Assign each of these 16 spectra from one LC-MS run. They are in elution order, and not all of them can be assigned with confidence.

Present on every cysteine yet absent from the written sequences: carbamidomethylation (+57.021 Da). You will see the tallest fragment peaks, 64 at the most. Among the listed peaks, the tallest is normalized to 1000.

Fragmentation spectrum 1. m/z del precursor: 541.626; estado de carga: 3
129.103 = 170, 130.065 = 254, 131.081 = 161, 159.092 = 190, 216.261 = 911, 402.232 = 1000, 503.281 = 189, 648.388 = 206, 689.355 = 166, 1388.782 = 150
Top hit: LLHGQVATNWTPASK
How sure: high
Other contenders: none
Ion assignments: {"129.103": "y1-H2O", "159.092": "imm W", "402.232": "y4", "503.281": "y5", "648.388": "b6", "689.355": "y6"}

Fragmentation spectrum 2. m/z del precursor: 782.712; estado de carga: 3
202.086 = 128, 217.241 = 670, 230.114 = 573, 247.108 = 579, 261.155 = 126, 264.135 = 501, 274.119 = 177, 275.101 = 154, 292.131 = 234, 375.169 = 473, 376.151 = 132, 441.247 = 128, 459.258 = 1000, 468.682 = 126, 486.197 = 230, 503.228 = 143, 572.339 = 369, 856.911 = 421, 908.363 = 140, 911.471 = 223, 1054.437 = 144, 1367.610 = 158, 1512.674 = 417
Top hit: QYTQITVTGNEAEHSDLPTNK
How sure: high
Other contenders: none
Ion assignments: {"230.114": "internal TQ", "261.155": "y2", "264.135": "a2", "274.119": "b2-H2O", "275.101": "b2-NH3", "292.131": "b2", "375.169": "b3-H2O", "376.151": "b3-NH3", "441.247": "y4-H2O", "459.258": "y4", "503.228": "b4-H2O", "572.339": "y5", "856.911": "y16++", "911.471": "y8", "1512.674": "y14"}

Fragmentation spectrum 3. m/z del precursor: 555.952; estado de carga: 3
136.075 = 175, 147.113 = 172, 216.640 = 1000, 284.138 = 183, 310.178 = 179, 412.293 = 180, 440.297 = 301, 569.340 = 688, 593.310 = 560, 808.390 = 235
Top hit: RVAIEM(+15.99)AASQPWYK
How sure: high
Other contenders: none
Ion assignments: {"136.075": "imm Y", "147.113": "y1", "284.138": "internal PW", "310.178": "y2", "440.297": "b4", "569.340": "b5", "593.310": "y4", "808.390": "y6"}

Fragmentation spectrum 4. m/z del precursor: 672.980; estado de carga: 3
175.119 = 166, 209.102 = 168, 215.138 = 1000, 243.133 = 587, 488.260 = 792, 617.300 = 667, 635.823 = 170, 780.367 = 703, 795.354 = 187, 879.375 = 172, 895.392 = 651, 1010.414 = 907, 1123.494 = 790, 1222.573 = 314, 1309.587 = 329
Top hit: LEQEAHSVLDDYENQAR
How sure: very high
Other contenders: none
Ion assignments: {"175.119": "y1", "209.102": "internal AH", "215.138": "a2", "243.133": "b2", "488.260": "y4", "617.300": "y5", "780.367": "y6", "795.354": "b7", "879.375": "y15-NH3++", "895.392": "y7", "1010.414": "y8", "1123.494": "y9", "1222.573": "y10", "1309.587": "y11"}

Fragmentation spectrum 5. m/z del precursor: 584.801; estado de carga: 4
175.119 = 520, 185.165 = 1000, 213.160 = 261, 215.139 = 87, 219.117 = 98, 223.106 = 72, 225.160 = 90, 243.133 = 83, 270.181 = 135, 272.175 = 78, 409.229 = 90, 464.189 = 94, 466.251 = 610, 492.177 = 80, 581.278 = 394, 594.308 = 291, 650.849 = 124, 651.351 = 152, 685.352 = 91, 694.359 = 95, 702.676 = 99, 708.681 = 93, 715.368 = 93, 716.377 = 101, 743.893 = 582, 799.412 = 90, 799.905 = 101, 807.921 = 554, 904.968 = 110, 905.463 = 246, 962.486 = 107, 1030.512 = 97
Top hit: VLEADGHQWISYVSYSGIRR
How sure: high
Other contenders: none
Ion assignments: {"175.119": "y1", "185.165": "a2", "213.160": "b2", "215.139": "internal LE-CO", "243.133": "internal LE", "594.308": "y10++", "650.849": "y11++", "651.351": "y11++ isotope", "708.681": "y18+++", "743.893": "y12++", "799.412": "y13-NH3++", "807.921": "y13++", "904.968": "y15++", "962.486": "y16++"}
Likely co-fragmented peptide: ALHDNFSIKEGLM(+15.99)TTIHAYTGDQM(+15.99)VLDGPHR/6 at m/z 584.12, with y3 409.229, y4 466.251, y5 581.278, y6 694.359

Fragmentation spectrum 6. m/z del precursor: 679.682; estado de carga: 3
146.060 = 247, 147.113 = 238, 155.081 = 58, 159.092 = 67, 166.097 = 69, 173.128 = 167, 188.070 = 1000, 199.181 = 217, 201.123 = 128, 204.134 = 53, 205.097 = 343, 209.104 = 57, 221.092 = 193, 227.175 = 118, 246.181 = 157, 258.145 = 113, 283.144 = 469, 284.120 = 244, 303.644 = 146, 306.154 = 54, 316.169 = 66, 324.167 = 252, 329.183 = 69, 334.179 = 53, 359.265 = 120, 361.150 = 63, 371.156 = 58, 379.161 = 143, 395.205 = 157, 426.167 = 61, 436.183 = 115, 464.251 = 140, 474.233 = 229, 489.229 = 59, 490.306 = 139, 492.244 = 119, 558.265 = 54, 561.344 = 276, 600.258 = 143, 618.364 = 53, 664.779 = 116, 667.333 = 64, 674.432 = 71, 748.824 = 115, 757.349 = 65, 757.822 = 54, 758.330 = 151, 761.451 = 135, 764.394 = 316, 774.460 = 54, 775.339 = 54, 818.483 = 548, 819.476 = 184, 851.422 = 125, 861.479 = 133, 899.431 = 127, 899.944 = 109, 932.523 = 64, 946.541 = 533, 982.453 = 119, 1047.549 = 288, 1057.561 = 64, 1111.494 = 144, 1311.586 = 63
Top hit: YGIGTPGESTQGAGSIAMLVK
How sure: very high
Other contenders: none
Ion assignments: {"147.113": "y1", "221.092": "b2", "246.181": "y2", "258.145": "internal GSI", "316.169": "b3-H2O", "329.183": "internal GIGT", "334.179": "b3", "359.265": "y3", "371.156": "internal PGES", "464.251": "a5", "474.233": "b5-H2O", "490.306": "y4", "492.244": "b5", "561.344": "y5", "674.432": "y6", "757.349": "b8-H2O", "764.394": "y16-H2O++", "818.483": "y8", "946.541": "y10"}

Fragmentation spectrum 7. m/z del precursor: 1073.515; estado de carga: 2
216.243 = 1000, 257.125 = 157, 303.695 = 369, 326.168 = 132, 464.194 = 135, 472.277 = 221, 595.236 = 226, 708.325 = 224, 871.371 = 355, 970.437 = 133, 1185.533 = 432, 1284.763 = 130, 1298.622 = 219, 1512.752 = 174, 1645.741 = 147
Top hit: VDQQYTLLSQVYIMDDSK
How sure: high
Other contenders: none
Ion assignments: {"257.125": "internal QQ", "464.194": "y4", "595.236": "y5", "708.325": "y6", "871.371": "y7", "970.437": "y8", "1185.533": "y10", "1298.622": "y11", "1512.752": "y13"}

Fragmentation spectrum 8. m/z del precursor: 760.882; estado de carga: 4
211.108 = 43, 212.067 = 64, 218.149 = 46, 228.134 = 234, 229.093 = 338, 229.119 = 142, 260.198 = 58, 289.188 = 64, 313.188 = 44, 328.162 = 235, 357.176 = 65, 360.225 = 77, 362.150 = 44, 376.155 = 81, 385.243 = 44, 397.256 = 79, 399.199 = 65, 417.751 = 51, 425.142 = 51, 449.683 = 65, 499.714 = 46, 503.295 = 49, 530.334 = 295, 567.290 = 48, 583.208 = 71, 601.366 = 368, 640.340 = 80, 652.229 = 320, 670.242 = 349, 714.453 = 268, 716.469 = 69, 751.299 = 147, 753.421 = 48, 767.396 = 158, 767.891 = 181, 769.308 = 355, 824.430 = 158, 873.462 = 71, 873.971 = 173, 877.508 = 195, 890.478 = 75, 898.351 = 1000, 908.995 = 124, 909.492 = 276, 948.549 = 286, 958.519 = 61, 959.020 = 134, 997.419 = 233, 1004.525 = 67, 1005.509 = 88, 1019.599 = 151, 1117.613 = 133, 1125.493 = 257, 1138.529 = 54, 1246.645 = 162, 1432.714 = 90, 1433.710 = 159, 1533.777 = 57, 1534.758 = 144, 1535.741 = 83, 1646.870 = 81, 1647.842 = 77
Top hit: HDGDTGSVEVQVAVLTWEINHLNEHIK
How sure: very high
Other contenders: none
Ion assignments: {"211.108": "internal VE-H2O", "228.134": "internal VQ", "229.119": "internal VE", "260.198": "y2", "357.176": "internal EVQ", "376.155": "b8-H2O++", "385.243": "internal AVLT", "397.256": "y3", "425.142": "b4", "449.683": "b9++", "583.208": "b6", "640.340": "y5", "652.229": "b7-H2O", "670.242": "b7", "751.299": "b8-H2O", "753.421": "y6", "767.396": "y12++", "769.308": "b8", "873.462": "y14++", "890.478": "y7", "898.351": "b9", "908.995": "y15++", "958.519": "y16++", "959.020": "y16++ isotope", "997.419": "b10", "1004.525": "y8", "1117.613": "y9", "1125.493": "b11", "1246.645": "y10", "1432.714": "y11", "1533.777": "y12", "1646.870": "y13"}

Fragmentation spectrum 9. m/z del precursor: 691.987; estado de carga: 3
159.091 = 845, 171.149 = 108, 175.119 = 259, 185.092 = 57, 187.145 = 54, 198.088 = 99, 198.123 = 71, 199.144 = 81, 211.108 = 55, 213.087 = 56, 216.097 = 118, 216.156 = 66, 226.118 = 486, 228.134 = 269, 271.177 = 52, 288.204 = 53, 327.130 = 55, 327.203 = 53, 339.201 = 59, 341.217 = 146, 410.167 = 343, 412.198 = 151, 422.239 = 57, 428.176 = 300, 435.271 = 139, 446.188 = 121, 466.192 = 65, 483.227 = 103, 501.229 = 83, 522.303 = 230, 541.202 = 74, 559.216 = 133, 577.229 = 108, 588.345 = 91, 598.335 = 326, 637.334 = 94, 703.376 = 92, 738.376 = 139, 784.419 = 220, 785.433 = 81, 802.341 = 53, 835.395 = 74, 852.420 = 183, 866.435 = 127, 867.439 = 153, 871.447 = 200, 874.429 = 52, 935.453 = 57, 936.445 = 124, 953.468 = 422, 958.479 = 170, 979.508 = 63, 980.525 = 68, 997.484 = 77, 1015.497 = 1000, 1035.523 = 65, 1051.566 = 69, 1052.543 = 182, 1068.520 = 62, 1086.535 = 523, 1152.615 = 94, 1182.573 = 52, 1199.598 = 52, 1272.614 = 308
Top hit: ETNTMPQWAGSSWYFLR
How sure: very high
Other contenders: none
Ion assignments: {"159.091": "imm W", "175.119": "y1", "198.088": "internal TN-H2O", "198.123": "internal PQ-CO", "213.087": "b2-H2O", "216.097": "internal TN", "226.118": "internal PQ", "271.177": "y2-NH3", "288.204": "y2", "327.130": "b3-H2O", "412.198": "internal PQW", "428.176": "b4-H2O", "435.271": "y3", "446.188": "b4", "559.216": "b5-H2O", "577.229": "b5", "598.335": "y4", "784.419": "y5", "802.341": "b7", "871.447": "y6", "958.479": "y7", "997.484": "y8-H2O", "1015.497": "y8", "1068.520": "y9-H2O", "1086.535": "y9", "1272.614": "y10"}
Likely co-fragmented peptide: VQLVGDDFFVTNTDYLAR/3 at m/z 691.68, with b2 228.134, b3 341.217, y4 522.303, y5 637.334, y6 738.376, y7 852.420, b8 874.429, y8 953.468, y9 1052.543, y10 1199.598

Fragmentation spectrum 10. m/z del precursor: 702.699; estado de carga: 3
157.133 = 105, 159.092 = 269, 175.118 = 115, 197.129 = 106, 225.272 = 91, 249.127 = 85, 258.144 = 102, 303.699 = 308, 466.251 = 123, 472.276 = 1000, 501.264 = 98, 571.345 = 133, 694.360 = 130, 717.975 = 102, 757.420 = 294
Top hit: TTNLALEYSDQLWVPVEK
How sure: low
Other contenders: none
Ion assignments: {"159.092": "imm W", "197.129": "internal VP", "258.144": "y2-H2O", "472.276": "y4", "501.264": "b5", "571.345": "y5", "757.420": "y6"}

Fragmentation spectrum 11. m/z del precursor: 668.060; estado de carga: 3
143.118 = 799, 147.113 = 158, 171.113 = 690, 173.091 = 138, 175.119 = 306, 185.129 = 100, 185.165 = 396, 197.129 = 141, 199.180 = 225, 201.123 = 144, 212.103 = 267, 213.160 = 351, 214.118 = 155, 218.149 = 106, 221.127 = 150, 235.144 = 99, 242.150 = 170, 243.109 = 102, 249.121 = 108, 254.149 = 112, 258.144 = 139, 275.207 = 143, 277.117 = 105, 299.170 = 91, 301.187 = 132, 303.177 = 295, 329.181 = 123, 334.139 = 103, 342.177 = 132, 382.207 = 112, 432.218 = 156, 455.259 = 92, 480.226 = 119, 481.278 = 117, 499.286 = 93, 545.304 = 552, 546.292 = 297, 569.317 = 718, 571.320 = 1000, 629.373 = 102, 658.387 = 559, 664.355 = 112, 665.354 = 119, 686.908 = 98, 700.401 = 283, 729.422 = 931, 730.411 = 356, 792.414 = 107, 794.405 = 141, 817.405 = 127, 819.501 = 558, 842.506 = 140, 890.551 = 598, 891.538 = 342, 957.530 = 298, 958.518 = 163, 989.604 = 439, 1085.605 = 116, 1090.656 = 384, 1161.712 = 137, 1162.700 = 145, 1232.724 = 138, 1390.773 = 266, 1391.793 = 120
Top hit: GLATGVIGTAATVAGAVFAVKK
How sure: very high
Other contenders: none
Ion assignments: {"143.118": "a2", "147.113": "y1", "171.113": "b2", "242.150": "b3", "258.144": "internal TGV", "275.207": "y2", "299.170": "internal VAGA", "329.181": "internal ATGV", "382.207": "b5-H2O", "481.278": "b6-H2O", "499.286": "b6", "658.387": "y14-H2O++", "686.908": "y15-H2O++", "819.501": "y8", "890.551": "y9", "989.604": "y10", "1090.656": "y11", "1161.712": "y12", "1232.724": "y13"}
Likely co-fragmented peptide: VLADFAEATQDIAIIEQR/3 at m/z 668.35, with y1 175.119, b2 213.160, y2 303.177, y3 432.218, y4 545.304, b5 546.292, y6 729.422, b8 817.405, y7 842.506, y8 957.530

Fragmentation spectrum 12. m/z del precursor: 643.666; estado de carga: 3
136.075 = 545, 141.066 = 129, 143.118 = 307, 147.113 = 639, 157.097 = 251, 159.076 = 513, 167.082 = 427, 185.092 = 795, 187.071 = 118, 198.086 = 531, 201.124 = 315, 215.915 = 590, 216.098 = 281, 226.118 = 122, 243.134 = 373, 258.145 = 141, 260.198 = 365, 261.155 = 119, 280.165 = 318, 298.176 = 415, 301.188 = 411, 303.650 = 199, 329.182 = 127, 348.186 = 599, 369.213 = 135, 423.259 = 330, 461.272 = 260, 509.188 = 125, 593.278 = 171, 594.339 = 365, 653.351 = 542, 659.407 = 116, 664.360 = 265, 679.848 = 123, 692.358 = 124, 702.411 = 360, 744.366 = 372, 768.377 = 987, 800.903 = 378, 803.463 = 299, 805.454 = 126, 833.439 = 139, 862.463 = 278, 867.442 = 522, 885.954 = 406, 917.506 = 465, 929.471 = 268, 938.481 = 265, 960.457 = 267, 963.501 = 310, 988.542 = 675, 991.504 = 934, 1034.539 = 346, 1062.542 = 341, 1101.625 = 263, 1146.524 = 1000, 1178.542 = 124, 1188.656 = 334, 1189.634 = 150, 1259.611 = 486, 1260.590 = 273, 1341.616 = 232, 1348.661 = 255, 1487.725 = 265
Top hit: NLIETVEKFLTYSDEK
How sure: high
Other contenders: none
Ion assignments: {"136.075": "imm Y", "147.113": "y1", "258.145": "y2-H2O", "594.339": "b10++", "653.351": "b6-NH3", "679.848": "y11++", "1259.611": "y10"}

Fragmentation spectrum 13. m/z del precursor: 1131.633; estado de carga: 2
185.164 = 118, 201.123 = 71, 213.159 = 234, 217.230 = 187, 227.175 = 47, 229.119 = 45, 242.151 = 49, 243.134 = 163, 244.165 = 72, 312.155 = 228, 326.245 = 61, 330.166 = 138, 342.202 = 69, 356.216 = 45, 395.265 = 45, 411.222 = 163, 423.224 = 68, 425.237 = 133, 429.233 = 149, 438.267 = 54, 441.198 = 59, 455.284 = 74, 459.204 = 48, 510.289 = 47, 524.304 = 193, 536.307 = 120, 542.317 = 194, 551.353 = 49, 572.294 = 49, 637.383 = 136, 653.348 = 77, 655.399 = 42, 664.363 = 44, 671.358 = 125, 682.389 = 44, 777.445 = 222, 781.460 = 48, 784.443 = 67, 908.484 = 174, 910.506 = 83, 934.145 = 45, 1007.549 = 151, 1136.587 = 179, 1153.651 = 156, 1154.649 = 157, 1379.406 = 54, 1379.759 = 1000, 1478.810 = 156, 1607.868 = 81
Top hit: VILESIEVPEPVIQLMVEPK
How sure: high
Other contenders: none
Ion assignments: {"185.164": "a2", "201.123": "internal SI", "213.159": "b2", "227.175": "internal IL", "229.119": "internal EV", "242.151": "internal IQ", "243.134": "internal LE", "244.165": "y2", "312.155": "internal LES-H2O", "326.245": "b3", "330.166": "internal LES", "342.202": "internal IEV", "356.216": "internal ILE", "423.224": "internal VPEP", "429.233": "internal SIEV", "438.267": "internal PVIQ", "455.284": "b4", "459.204": "internal ESIE", "524.304": "b5-H2O", "536.307": "internal PEPVI", "542.317": "b5", "551.353": "internal PVIQL", "637.383": "b6-H2O", "655.399": "b6", "664.363": "internal PEPVIQ", "784.443": "b7", "1153.651": "y10", "1154.649": "y10 isotope", "1379.759": "y12", "1478.810": "y13", "1607.868": "y14"}

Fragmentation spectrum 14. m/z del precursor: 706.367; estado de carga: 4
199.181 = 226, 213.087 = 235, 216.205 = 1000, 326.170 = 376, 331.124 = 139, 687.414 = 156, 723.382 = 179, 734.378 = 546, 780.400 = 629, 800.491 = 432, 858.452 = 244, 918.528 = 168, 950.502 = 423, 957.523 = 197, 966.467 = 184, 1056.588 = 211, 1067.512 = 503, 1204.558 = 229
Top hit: ILPDITSVVVFDTAFHTTMPEVAYR
How sure: low
Other contenders: none
Ion assignments: {"199.181": "a2", "326.170": "internal LPD", "734.378": "y6", "966.467": "y8", "1067.512": "y9", "1204.558": "y10"}
Likely co-fragmented peptide: IKSDSDVLVVIGIGGSYLGAR/3 at m/z 707.07, with y7 723.382, y8 780.400, b8 858.452, y10 950.502, b9 957.523, b10 1056.588

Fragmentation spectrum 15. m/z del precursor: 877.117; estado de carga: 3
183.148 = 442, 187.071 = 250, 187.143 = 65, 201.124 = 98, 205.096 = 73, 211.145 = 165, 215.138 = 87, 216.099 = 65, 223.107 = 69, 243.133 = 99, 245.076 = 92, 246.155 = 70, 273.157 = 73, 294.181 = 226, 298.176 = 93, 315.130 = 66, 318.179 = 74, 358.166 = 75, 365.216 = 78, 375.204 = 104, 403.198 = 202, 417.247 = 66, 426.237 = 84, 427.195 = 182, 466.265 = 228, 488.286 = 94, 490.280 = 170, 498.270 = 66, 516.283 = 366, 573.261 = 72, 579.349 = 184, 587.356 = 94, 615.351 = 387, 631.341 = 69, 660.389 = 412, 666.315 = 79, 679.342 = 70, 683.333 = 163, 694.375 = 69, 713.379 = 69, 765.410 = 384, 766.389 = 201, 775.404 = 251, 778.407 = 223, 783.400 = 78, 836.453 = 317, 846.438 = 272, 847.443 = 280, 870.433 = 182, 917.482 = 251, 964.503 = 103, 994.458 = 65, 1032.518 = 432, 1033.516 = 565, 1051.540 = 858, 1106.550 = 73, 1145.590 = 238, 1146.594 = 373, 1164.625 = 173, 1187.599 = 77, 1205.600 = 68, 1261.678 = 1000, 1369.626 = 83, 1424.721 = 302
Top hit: GFGESIPTGFLVYPISQAADITAFK
How sure: high
Other contenders: none
Ion assignments: {"183.148": "internal IP-CO", "187.071": "internal GE", "187.143": "internal IT-CO", "201.124": "internal SI", "205.096": "b2", "211.145": "internal IP", "215.138": "internal IT", "216.099": "internal SQ", "294.181": "y2", "298.176": "internal SIP", "318.179": "internal GFL", "365.216": "y3", "403.198": "internal PTGF", "417.247": "internal GFLV", "426.237": "internal PISQ", "466.265": "y4", "516.283": "internal PTGFL", "573.261": "b6-H2O", "579.349": "y5", "615.351": "internal PTGFLV", "631.341": "y12++", "694.375": "y6", "765.410": "y7", "836.453": "y8", "964.503": "y9", "1033.516": "y10-H2O", "1051.540": "y10", "1106.550": "b11", "1164.625": "y11", "1187.599": "b12-H2O", "1205.600": "b12", "1261.678": "y12", "1424.721": "y13"}
Likely co-fragmented peptide: IENQQGIDNIDEIIDAADGIMIAR/3 at m/z 876.44, with b2 243.133, y2 246.155, y4 490.280, y6 660.389, b7 783.400, y9 917.482, y10 1032.518, y11 1145.590, b12 1369.626

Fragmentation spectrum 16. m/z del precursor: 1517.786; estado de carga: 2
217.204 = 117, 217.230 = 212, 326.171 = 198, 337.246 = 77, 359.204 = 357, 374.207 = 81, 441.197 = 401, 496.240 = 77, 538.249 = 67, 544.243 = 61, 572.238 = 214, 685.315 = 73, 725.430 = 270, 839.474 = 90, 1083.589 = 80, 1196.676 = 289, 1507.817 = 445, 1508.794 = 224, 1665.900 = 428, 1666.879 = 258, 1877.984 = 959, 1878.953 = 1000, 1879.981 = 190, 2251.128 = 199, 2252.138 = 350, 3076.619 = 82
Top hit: IVPVEDMPYLPDGTPVDIMLNPLGVPSR
How sure: high
Other contenders: none
Ion assignments: {"326.171": "internal PVE", "359.204": "y3", "374.207": "internal PYL", "441.197": "internal PVED", "572.238": "internal PVEDM", "725.430": "y7", "839.474": "y8", "1083.589": "y10", "1196.676": "y11", "1507.817": "y14", "1508.794": "prec-H2O++", "1665.900": "y16", "1877.984": "y18"}

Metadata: This sample is of Streptococcus mutans serotype C origin. The sample: material: cytoplasmic membrane; medium: Terleckyj defined medium; genotype: sfp deletion. Proteolysis: trypsin. Mass spectrometer: Q Exactive HF.